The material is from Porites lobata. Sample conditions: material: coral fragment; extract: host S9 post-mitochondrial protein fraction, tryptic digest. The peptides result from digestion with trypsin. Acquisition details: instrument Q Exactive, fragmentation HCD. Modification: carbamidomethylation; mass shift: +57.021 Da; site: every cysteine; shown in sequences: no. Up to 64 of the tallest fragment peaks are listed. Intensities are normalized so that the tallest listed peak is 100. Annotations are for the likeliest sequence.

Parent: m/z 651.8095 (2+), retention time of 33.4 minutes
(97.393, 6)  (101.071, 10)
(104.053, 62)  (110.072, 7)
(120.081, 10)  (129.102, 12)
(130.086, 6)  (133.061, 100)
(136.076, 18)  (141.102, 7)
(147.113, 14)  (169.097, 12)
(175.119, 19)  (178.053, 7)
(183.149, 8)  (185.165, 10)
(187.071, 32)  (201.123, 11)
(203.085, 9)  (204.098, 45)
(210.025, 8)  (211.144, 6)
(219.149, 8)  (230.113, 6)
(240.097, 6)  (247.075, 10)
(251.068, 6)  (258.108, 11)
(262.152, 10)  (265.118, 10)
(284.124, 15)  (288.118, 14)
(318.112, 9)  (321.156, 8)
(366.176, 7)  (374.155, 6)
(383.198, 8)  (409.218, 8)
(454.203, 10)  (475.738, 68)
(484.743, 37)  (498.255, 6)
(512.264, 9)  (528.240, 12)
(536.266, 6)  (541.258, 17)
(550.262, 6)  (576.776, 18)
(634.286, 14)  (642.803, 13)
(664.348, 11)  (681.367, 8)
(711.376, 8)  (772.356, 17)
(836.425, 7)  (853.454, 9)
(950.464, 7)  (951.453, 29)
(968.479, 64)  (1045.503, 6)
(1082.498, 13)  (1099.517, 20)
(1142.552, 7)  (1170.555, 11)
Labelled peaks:
m/z 133.061: y1 +N
m/z 204.098: y2 +A
m/z 1045.503: y10
m/z 258.108: b2 +QE
m/z 681.367: b6
m/z 853.454: b8 +TA
m/z 968.479: b9 +D
m/z 484.743: b9(2+)
m/z 1099.517: b10 +M
m/z 550.262: b10(2+)
m/z 1170.555: b11 +A
m/z 187.071: y2-NH3
m/z 318.112: y3-NH3
m/z 240.097: b2-H2O
m/z 454.203: b4-NH3
m/z 383.198: b7-NH3(2+)
m/z 836.425: b8-NH3
m/z 950.464: b9-H2O
m/z 951.453: b9-NH3
m/z 475.738: b9-H2O(2+)
m/z 1082.498: b10-NH3
m/z 541.258: b10-H2O(2+)
m/z 576.776: b11-H2O(2+)
m/z 101.071: a1
m/z 230.113: a2
m/z 642.803: precursor-H2O(2+)
m/z 183.149: internal PI-CO
m/z 203.085: internal MA
m/z 211.144: internal PI
m/z 247.075: internal DM
m/z 288.118: internal TAD
m/z 498.255: internal PITAD
m/z 104.053: imm(M)
Candidate peptides:
1) QEGRPITADMAN, almost certain
Molecular formula: C52H87N17O20S
Backbone bonds with an ion: 6 of 11
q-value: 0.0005
Protein match: PDZ domain-containing protein (PLOB_00008707, A0ABN8QN86)
Residues: 103-114
Organism: Porites lobata
Stretches of unproven order: Q1-E2, G3-I6, T7-A8